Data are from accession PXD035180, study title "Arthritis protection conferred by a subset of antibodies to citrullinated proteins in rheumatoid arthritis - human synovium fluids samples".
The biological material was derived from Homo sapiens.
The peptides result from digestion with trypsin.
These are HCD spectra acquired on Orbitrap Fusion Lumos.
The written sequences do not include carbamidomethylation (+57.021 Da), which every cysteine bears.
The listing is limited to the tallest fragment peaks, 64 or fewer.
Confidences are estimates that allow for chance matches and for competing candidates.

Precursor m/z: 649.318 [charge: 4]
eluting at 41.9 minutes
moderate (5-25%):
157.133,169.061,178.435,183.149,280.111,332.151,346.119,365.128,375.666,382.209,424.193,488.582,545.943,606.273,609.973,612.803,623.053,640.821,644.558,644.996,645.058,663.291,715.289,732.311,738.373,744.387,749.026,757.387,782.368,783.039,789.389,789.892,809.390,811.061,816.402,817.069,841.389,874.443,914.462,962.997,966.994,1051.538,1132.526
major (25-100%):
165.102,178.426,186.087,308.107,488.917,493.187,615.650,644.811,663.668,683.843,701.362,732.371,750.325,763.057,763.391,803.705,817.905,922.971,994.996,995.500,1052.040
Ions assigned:
186.087: int GQ
280.111: a2
308.107: b2
346.119: int CGQ
365.128: b3
382.209: int PLGN
488.582: y13+++
493.187: b4
606.273: b5
615.650: y17+++
644.811: precursor-H2O++++
645.058: precursor-NH3++++
663.291: b6
663.668: y19+++
683.843: y12++
701.362: y20+++
732.311: b7-H2O
732.371: y13++
750.325: b7
763.057: y22+++
763.391: y22+++ M+1
789.389: y14++
789.892: y14++ M+1
809.390: y15-NH3++
816.402: y23+++
817.905: y15++
874.443: y16++
914.462: y17-NH3++
922.971: y17++
962.997: y19-CH4SO++
994.996: y19++
995.500: y19++ M+1
1051.538: y20++
1052.040: y20++ M+1
Sequences that fit:
1. FCGQLGSPLGNPPGKKEFM(ox)SQGNK (0.99)
Bond coverage: 12 of 23
Observed mass: 2593.243 Da